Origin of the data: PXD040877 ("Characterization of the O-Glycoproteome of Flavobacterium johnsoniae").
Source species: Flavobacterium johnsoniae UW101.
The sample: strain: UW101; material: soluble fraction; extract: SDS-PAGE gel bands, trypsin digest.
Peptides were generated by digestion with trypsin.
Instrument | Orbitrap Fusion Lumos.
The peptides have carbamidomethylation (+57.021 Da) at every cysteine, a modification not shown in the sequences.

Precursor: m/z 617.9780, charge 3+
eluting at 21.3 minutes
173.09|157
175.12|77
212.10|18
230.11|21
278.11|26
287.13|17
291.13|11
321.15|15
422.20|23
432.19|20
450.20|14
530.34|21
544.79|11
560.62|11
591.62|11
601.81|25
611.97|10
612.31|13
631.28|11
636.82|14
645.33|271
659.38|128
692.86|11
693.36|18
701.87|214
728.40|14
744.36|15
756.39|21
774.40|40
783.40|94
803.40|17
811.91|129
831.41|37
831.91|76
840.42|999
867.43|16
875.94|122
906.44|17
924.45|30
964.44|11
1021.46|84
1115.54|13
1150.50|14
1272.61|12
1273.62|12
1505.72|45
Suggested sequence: TAGGYISNASRN(+0.98)ENIKR
ID confidence: almost certain, 98%
Modified residues: deamidation on N12
Calculated mass: 1850.9235 Da
Mass error: -6.1 ppm
Observed mass: 1850.912 Da
Order not fixed by the main ion series: A9-R11, N14-K16
Fragment assignments: {"b(2)+": 173.09, "y(1)+": 175.12, "b(3)-H2O+": 212.10, "b(3)+": 230.11, "internal GGY": 278.11, "b(4)+": 287.13, "a(5)+": 422.20, "b(5)-H2O+": 432.19, "b(5)+": 450.20, "y(4)+": 530.34, "y(9)++": 544.79, "y(15)+++": 560.62, "y(10)++": 601.81, "p-H2O+++": 611.97, "p-H2O+++ M+1": 612.31, "y(11)-NH3++": 636.82, "y(11)++": 645.33, "y(5)+": 659.38, "y(12)-H2O++": 692.86, "y(12)-NH3++": 693.36, "y(12)++": 701.87, "y(6)-H2O+": 756.39, "y(6)+": 774.40, "y(13)++": 783.40, "y(14)-NH3++": 803.40, "y(14)++": 811.91, "y(15)-H2O++": 831.41, "y(15)-NH3++": 831.91, "y(15)++": 840.42, "y(16)-NH3++": 867.43, "y(16)++": 875.94}